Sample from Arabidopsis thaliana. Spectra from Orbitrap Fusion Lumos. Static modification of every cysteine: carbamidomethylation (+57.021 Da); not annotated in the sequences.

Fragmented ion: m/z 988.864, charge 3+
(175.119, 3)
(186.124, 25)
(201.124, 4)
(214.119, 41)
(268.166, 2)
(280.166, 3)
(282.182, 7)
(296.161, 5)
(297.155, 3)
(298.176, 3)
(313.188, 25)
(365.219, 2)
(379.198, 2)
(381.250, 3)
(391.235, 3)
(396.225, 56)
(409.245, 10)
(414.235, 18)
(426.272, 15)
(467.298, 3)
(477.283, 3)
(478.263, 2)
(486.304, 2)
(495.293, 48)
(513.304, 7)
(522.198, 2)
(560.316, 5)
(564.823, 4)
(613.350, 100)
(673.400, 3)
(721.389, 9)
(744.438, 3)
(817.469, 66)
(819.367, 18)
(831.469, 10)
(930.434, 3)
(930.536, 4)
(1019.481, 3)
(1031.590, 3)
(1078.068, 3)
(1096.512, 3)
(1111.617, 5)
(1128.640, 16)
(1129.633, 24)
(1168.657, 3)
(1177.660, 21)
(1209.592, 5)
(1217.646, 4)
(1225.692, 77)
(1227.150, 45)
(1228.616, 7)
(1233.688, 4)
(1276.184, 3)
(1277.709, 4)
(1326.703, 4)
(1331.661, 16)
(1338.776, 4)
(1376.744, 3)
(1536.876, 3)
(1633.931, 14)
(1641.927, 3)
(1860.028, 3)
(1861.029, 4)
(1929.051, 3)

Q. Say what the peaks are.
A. 175.119 is y1 +R, 560.316 is y5, 673.400 is y6 +I, 744.438 is y7 +A, 831.469 is y8 +S, 930.536 is y9 +V, 1031.590 is y10 +T, 1128.640 is y11 +P, 564.823 is y11²⁺, 1225.692 is y12 +P, 613.350 is y12²⁺, 1338.776 is y13 +L, 1536.876 is y15 +PT, 1633.931 is y16 +P, 817.469 is y16²⁺, 1860.028 is y18 +PE, 1078.068 is y20²⁺ +KS[+79.9663], 1276.184 is y24²⁺, 1326.703 is y25²⁺ +T, 214.119 is b2 +NV, 313.188 is b3 +V, 414.235 is b4 +T, 513.304 is b5 +V, 1331.661 is b12, 1111.617 is y11-NH3, 1929.051 is y19-H3PO4, 1177.660 is y23-H3PO4²⁺, 1217.646 is y23-H2O²⁺, 1277.709 is y25-H3PO4²⁺, 296.161 is b3-NH3, 396.225 is b4-H2O, 495.293 is b5-H2O, 1233.688 is b12-H3PO4, 1641.927 is b16-H3PO4, 186.124 is a2, 201.124 is VT internal, 280.166 is TVP-H2O internal, 298.176 is TVP internal, 409.245 is PPTL internal, 426.272 is PTVK internal, 522.198 is KS[+79.9663]PE internal, 1861.029 is y18 M+1

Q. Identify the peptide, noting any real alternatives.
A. NVVTVPTVKS[+79.9663]PEPPTLPPTVSAIAQSVR
Assignment confidence: 95%

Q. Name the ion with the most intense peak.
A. m/z 613.350 is y12²⁺: the last 12 residues (PPTVSAIAQSVR), charge 2+.

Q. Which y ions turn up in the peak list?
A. y1, y5, y6, y7, y8, y9, y10, y11, y12, y13, y15, y16, y18, y20, y24 and y25.